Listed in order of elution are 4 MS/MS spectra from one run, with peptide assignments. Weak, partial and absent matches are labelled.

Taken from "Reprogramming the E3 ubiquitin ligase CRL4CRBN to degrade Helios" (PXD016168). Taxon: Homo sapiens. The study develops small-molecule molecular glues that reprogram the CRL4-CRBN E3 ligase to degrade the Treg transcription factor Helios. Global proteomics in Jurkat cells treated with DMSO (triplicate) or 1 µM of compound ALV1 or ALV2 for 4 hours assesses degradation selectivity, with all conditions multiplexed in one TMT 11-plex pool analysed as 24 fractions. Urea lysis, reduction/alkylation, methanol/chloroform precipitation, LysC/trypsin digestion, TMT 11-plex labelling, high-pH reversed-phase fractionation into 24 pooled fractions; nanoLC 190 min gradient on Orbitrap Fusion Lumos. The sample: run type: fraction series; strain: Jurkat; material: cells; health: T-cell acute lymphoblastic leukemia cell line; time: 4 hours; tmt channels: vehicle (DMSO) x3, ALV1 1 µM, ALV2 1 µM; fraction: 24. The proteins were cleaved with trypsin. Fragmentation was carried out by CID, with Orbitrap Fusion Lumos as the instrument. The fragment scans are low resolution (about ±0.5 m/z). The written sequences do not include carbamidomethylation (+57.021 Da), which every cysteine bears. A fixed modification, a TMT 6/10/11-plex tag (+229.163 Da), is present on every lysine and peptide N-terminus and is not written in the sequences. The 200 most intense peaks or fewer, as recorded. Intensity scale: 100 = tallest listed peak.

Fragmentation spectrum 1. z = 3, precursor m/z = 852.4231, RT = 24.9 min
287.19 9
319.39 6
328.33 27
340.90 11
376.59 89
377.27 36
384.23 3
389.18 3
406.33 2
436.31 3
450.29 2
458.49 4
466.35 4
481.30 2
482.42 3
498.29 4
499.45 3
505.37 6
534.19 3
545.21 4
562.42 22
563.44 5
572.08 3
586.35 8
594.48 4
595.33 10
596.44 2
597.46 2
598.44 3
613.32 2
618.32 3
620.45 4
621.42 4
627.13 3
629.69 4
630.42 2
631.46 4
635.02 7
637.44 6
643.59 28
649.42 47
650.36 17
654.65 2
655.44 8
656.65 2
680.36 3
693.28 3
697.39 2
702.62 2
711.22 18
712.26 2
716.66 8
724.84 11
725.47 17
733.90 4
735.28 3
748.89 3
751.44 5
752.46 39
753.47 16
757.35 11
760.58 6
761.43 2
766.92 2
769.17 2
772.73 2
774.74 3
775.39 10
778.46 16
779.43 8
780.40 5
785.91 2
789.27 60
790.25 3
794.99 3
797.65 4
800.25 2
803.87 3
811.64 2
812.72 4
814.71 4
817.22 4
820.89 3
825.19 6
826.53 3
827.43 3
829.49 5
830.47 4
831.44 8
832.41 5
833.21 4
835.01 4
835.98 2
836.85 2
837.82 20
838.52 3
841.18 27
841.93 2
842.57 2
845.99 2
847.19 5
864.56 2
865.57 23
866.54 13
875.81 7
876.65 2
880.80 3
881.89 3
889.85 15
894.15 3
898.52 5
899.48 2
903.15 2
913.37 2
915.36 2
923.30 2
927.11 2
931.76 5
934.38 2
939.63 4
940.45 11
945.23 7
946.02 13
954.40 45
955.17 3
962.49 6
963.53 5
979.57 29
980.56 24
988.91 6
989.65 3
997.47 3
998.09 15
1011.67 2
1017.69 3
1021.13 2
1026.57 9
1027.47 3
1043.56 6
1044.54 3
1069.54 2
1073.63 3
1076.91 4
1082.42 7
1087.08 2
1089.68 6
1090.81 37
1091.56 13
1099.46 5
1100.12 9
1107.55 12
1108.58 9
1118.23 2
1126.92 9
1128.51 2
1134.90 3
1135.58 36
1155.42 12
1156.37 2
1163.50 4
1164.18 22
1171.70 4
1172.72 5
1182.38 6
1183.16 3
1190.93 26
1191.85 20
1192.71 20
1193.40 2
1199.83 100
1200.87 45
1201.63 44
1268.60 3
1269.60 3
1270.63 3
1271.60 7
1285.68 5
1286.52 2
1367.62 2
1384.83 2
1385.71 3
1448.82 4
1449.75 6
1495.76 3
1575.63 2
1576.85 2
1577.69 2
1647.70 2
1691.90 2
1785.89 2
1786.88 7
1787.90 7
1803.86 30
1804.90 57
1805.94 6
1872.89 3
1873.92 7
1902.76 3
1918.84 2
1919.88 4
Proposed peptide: GPPRN(deam)YQQNYQNSESGEK, 80%; or GPPRNYQ(deam)QNYQNSESGEK, 15%
The site of the modification is ambiguous.
Source protein: Y-box-binding protein 1 (YBX1, P67809) | Taxon: Homo sapiens
Ions assigned for the first candidate:
| m/z | ion |
|---|---|
| 505.37 | y2 |
| 562.42 | y3 |
| 649.42 | y4 |
| 778.46 | y5 |
| 865.57 | y6 |
| 979.57 | y7 |
| 1107.55 | y8 |
| 1803.86 | y13 |
| 1918.84 | y14 |
| 287.19 | b1 |
| 384.23 | b2 |
| 637.44 | b4 |
| 752.46 | b5 |
| 1043.56 | b7 |
| 1171.70 | b8 |
| 1285.68 | b9 |
| 643.59 | b9²⁺ |
| 1448.82 | b10 |
| 789.27 | b11²⁺ |
| 845.99 | b12²⁺ |
| 889.85 | b13²⁺ |
| 954.40 | b14²⁺ |
| 1090.81 | b17²⁺ |
| 631.46 | y4-H2O |
| 962.49 | y7-NH3 |
| 620.45 | b4-NH3 |
| 898.52 | b6-NH3 |
| 376.59 | b5²⁺ or y1 |
| 724.84 | b10²⁺ or y16³⁺ |
| 757.35 | y17³⁺ or y11²⁺ |
| 563.44 | y3+i |
| 650.36 | y4+i |
| 753.47 | b5+i |
| 779.43 | y5+i |
| 866.54 | y6+i |
| 899.48 | b6-NH3+i |
| 963.53 | y7-NH3+i |
| 1044.54 | b7+i |
| 1108.58 | y8+i |
| 1286.52 | b9+i |

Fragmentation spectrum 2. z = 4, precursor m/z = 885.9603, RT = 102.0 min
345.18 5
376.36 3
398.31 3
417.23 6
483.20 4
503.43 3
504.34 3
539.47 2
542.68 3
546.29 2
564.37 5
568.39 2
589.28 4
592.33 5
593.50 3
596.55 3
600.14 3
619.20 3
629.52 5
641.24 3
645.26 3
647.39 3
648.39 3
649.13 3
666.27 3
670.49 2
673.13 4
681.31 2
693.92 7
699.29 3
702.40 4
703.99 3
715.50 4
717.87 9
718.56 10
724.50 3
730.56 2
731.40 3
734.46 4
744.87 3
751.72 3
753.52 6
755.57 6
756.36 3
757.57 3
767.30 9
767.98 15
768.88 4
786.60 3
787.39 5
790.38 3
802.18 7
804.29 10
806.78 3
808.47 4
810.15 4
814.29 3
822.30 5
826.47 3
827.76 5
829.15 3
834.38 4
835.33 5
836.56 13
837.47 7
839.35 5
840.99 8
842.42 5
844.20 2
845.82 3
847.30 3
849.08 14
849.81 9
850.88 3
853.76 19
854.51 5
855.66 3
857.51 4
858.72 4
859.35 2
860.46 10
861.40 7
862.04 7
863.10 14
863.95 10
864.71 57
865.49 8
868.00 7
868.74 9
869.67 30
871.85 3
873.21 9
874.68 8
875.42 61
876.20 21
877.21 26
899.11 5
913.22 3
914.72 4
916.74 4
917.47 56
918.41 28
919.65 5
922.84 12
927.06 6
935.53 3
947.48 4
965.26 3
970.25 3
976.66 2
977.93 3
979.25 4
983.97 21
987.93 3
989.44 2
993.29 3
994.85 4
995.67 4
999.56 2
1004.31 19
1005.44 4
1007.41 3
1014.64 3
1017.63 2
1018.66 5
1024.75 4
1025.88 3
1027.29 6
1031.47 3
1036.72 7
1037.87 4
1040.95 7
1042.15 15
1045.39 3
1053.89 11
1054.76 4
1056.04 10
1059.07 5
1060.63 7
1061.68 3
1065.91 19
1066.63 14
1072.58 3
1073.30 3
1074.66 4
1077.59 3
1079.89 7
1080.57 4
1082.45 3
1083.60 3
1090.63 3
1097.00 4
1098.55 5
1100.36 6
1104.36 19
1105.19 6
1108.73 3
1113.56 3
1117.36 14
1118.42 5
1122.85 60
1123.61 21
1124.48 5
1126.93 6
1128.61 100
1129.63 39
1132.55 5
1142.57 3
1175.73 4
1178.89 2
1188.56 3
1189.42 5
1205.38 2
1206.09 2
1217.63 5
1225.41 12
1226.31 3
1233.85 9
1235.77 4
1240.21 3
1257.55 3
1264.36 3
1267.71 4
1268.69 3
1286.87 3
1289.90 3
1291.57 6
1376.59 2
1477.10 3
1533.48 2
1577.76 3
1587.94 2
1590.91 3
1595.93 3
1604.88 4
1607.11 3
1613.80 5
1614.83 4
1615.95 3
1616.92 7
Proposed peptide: DSCPLDCKVYVGNLGNNGNKTELER as its M+1 isotope, 95%
Share of listed intensity explained: 25% | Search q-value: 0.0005 | Source protein: Serine/arginine-rich splicing factor 3 (SRSF3, P84103) | Taxon: Homo sapiens
Ions assigned:
| m/z | ion |
|---|---|
| 417.23 | y3 |
| 546.29 | y4 |
| 647.39 | y5 |
| 1175.73 | y8 |
| 873.21 | y14²⁺ |
| 922.84 | y15²⁺ |
| 1004.31 | y16²⁺ |
| 1053.89 | y17²⁺ |
| 875.42 | y19³⁺ |
| 1065.91 | y24³⁺ |
| 345.18 | b1 |
| 592.33 | b3 |
| 917.47 | b6 |
| 717.87 | b8²⁺ |
| 767.30 | b9²⁺ |
| 849.08 | b10²⁺ |
| 983.97 | b13²⁺ |
| 1042.15 | b22³⁺ |
| 1122.85 | b24³⁺ |
| 918.41 | b6+i |

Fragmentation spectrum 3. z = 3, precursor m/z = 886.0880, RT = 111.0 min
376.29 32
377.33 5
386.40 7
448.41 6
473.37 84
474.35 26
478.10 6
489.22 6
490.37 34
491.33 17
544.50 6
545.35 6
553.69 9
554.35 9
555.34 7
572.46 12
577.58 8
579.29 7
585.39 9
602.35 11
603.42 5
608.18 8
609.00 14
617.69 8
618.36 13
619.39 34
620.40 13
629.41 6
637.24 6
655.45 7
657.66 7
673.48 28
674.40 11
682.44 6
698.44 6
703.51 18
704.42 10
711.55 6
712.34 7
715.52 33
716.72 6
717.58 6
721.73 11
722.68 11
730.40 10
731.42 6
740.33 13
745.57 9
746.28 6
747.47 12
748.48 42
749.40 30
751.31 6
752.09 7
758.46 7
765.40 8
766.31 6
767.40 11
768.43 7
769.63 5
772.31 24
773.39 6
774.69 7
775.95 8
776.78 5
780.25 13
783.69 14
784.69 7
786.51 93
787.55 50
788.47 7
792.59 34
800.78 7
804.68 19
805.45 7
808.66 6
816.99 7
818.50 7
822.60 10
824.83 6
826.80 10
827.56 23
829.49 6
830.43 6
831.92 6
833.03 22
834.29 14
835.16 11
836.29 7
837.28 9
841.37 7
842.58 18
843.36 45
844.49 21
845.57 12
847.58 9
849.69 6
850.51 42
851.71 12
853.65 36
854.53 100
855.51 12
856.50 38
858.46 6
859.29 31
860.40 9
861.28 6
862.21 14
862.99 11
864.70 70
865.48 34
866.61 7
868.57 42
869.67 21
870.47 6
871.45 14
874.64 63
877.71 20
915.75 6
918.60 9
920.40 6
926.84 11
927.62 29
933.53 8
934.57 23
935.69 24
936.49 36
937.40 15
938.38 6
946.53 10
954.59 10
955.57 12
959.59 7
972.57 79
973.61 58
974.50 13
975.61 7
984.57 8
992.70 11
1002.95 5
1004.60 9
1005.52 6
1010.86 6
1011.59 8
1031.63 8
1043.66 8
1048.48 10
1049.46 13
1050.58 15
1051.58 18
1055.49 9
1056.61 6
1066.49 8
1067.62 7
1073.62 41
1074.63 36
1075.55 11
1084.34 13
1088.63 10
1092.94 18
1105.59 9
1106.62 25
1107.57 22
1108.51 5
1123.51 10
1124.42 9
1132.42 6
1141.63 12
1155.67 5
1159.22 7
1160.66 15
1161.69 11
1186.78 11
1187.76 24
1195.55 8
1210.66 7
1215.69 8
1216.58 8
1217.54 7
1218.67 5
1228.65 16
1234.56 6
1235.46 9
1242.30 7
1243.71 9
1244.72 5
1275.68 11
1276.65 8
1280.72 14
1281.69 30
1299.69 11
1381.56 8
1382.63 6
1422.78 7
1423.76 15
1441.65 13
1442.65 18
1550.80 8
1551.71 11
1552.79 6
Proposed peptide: DNLTLWTSDM(ox)QGDGEEQN(deam)K, 55%; or DNLTLWTSDM(ox)QGDGEEQ(deam)NK, 40%
The site of the modification is ambiguous.
Source protein: 14-3-3 protein epsilon (YWHAE, P62258) | Taxon: Homo sapiens
Ions assigned for the first candidate:
| m/z | ion |
|---|---|
| 376.29 | y1 |
| 491.33 | y2 |
| 619.39 | y3 |
| 748.48 | y4 |
| 934.57 | y6 |
| 1049.46 | y7 |
| 1106.62 | y8 |
| 1234.56 | y9 |
| 1381.56 | y10 |
| 792.59 | y12²⁺ |
| 843.36 | y13²⁺ |
| 992.70 | y15²⁺ |
| 673.48 | b4 |
| 786.51 | b5 |
| 972.57 | b6 |
| 1073.62 | b7 |
| 1160.66 | b8 |
| 1275.68 | b9 |
| 1422.78 | b10 |
| 1550.80 | b11 |
| 775.95 | b11²⁺ |
| 804.68 | b12²⁺ |
| 862.21 | b13²⁺ |
| 473.37 | y2-H2O |
| 602.35 | y3-NH3 |
| 730.40 | y4-H2O |
| 554.35 | b3-H2O |
| 954.59 | b6-H2O |
| 377.33 | y1+i |
| 603.42 | y3-NH3+i |
| 620.40 | y3+i |
| 674.40 | b4+i |
| 787.55 | b5+i |
| 973.61 | b6+i |
| 1107.57 | y8+i |
| 1161.69 | b8+i |
| 1276.65 | b9+i |
| 1382.63 | y10+i |

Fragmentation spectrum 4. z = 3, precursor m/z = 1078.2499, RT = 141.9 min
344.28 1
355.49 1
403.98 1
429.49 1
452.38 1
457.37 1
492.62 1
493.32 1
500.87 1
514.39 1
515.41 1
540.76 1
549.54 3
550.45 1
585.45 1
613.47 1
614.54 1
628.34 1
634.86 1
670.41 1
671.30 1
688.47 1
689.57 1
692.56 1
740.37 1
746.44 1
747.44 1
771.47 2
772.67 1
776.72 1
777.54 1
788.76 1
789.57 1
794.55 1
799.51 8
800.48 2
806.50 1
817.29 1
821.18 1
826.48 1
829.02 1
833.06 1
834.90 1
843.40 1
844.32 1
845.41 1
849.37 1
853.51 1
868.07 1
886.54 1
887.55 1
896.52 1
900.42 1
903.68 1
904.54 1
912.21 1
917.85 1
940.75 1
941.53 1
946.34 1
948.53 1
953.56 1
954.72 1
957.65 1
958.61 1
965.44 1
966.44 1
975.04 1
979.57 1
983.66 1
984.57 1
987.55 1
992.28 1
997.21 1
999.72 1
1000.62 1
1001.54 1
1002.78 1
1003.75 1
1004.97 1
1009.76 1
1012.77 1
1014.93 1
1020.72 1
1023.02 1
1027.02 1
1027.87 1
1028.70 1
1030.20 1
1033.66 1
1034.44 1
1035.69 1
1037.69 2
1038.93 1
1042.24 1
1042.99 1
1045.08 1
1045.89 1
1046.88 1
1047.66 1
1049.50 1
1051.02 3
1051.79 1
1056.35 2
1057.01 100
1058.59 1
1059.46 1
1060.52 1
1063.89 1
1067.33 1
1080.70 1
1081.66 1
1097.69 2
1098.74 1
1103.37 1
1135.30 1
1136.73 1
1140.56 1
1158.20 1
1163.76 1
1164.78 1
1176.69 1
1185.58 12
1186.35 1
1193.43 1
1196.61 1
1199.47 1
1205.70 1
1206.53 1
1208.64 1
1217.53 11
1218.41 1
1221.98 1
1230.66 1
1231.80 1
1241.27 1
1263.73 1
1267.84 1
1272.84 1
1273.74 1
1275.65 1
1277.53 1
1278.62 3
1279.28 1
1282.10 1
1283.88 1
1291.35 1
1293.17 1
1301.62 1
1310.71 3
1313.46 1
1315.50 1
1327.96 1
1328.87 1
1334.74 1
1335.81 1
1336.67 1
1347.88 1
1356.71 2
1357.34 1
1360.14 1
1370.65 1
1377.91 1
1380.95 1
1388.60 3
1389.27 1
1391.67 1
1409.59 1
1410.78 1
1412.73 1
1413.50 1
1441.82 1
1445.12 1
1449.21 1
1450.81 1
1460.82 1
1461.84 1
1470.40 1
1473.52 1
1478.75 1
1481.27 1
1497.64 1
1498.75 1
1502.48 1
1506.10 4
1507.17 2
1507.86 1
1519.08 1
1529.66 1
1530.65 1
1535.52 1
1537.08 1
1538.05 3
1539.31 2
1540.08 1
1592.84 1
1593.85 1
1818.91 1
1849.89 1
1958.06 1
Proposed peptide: GGLGVGEPGPLGGGGSGGPQM(ox)GLPPPPPALRPR as its M+1 isotope, 85%
Share of listed intensity explained: 11% | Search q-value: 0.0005 | Source protein: PDZ domain-containing protein GIPC1 (GIPC1, O14908) | Taxon: Homo sapiens
Ions assigned:
| m/z | ion |
|---|---|
| 549.54 | y10²⁺ |
| 1217.53 | y26²⁺ |
| 1388.60 | y30²⁺ |
| 799.51 | b7 |
| 800.48 | b7+i |